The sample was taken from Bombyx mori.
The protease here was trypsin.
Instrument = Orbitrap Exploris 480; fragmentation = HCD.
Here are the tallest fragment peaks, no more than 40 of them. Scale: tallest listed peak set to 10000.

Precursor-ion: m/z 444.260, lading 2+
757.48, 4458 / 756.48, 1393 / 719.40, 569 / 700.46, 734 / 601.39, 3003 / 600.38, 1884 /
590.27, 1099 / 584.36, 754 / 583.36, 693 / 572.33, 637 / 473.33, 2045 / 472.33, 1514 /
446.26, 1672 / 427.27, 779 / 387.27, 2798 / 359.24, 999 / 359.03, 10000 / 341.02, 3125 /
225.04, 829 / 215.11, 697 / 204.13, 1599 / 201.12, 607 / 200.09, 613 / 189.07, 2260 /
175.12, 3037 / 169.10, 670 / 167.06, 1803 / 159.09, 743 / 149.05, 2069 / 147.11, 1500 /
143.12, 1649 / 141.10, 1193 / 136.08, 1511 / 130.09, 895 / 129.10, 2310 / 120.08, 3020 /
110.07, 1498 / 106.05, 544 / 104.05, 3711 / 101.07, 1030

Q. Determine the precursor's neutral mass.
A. Using (m/z − 1.00728) × 2, the mass is 886.505 Da.

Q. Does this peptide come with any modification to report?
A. None to report.

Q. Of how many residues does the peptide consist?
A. The peptide is 8 residues long.

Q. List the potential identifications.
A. MGVQLALR 99%

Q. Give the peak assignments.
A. 104.05 M immonium, 175.12 y1, 189.07 b2, 600.38 y5, 472.33 y4, 756.48 y7, 101.07 Q immonium, 359.24 y3

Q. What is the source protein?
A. MOSC domain-containing protein (692954, A0A8R2RB64), residues 315 to 322.